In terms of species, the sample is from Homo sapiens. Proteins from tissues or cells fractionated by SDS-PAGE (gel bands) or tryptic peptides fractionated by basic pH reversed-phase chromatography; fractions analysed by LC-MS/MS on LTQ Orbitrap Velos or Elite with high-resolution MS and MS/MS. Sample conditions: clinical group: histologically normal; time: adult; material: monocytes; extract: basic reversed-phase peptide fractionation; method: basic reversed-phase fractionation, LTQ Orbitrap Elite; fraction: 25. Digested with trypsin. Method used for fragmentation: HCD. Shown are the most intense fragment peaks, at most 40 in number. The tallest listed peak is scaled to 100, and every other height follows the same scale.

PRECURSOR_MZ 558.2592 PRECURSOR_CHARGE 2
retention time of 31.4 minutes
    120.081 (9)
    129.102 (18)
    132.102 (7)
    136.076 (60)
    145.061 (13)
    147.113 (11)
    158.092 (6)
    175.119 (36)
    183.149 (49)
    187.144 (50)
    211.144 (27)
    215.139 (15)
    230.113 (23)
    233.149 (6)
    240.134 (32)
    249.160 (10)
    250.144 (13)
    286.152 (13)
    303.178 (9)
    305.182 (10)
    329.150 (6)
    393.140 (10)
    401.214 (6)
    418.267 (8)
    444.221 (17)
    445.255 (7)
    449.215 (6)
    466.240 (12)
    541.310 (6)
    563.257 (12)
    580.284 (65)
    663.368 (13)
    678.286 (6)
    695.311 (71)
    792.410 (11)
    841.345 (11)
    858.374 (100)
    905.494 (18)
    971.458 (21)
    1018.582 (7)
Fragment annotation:
175.119	y1 +R
303.178	y2 +Q
466.240	y3 +Y
580.284	y4 +N
695.311	y5 +D
858.374	y6 +Y
971.458	y7 +L
145.061	b1 +[Carbamyl]-T
158.092	y1-17
286.152	y2-17
449.215	y3-17
563.257	y4-17
678.286	y5-17
841.345	y6-17
240.134	b2-18
393.140	internal YDN
136.076	imm Y
Candidates, best first: {"[Carbamyl]-TLYDNYQR": "almost certain, 99%"}
Mods: carbamylation on the N-terminus
Molecular formula: C48H70N14O17
Calculated mass: 1114.5043 Da
Share of listed intensity explained: 58%
Bonds covered: 7 of 7
Taxon: Homo sapiens
Neutral mass: 1114.504 Da